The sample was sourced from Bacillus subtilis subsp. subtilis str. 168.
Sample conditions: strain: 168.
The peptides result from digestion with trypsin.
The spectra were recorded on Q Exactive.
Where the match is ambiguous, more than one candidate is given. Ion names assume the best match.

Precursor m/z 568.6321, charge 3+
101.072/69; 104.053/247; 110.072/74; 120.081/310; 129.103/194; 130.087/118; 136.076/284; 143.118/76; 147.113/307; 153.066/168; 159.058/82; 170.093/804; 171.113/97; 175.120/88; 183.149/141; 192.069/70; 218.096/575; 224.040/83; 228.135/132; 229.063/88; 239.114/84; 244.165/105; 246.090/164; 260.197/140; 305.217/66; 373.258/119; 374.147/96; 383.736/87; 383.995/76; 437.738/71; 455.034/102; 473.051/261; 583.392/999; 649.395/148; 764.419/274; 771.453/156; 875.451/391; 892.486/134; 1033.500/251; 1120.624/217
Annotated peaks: imm M at 104.053; a2+ at 143.118; b2+ at 171.113; y1+ at 175.120; b3+ at 228.135; y3+ at 373.258; y5+ at 583.392; y7+ at 771.453
Plausible peptides:
1. LGGLEGGM[Oxidation]TTGMPIVVR (probable)
Modifications: oxidation on M8; Molecular formula: C72H126N20O23S2; Matched intensity: 24%; Cleavages seen: 6 of 16; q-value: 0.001; From protein: Chorismate synthase (aroC, P31104); Location: 293-309; Precursor neutral mass: 1702.874 Da; Order not fixed by the main ion series: L1-G2, L4-T10, G11-M12, P13-I14